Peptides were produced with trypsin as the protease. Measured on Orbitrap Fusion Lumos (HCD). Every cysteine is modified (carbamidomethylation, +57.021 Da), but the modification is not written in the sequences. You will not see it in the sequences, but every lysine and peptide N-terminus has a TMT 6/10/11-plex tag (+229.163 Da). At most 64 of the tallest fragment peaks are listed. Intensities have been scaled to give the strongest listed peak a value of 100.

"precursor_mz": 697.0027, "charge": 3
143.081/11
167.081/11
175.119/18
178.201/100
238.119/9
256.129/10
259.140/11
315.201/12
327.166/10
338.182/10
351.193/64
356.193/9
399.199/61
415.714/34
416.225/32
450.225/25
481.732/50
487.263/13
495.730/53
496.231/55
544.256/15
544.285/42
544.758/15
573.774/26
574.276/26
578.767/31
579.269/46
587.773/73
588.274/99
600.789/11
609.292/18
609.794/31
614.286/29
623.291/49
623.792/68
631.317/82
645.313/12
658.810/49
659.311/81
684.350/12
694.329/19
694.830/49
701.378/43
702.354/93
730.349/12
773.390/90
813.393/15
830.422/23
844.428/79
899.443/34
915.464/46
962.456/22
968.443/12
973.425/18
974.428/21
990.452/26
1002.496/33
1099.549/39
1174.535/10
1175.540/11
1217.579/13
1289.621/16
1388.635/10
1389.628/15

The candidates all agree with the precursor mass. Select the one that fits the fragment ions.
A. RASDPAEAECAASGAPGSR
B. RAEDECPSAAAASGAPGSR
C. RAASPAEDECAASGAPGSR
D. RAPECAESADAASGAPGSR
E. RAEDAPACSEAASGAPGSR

Selected: B, RAEDECPSAAAASGAPGSR. Ion matches (b and y): 9 for A, 24 for B, 9 for C, 12 for D and 12 for E.

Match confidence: 99%
Fragment annotation:
AA internal 143.081
y1 175.119
PSA-H2O internal 238.119
PSA internal 256.129
PSAA internal 327.166
b4(2+) 351.193
y4-NH3 399.199
b5(2+) 415.714
y4 416.225
y5 487.263
b6(2+) 495.730
b6(2+) 13C 496.231
b7(2+) 544.256
y6 544.285
b7(2+) 13C 544.758
b8-H2O(2+) 578.767
b8(2+) 587.773
b8(2+) 13C 588.274
y7-NH3 614.286
b9(2+) 623.291
b9(2+) 13C 623.792
y7 631.317
b10(2+) 658.810
b4-NH3 684.350
b11(2+) 694.329
b4 701.378
y8 702.354
y9 773.390
b5-NH3 813.393
b5 830.422
y10 844.428
y11 915.464
a6 962.456
b6-NH3 973.425
b6-NH3 13C 974.428
b6 990.452
y12 1002.496
y13 1099.549
b8 1174.535
b8 13C 1175.540
y15 1388.635
y15 13C 1389.628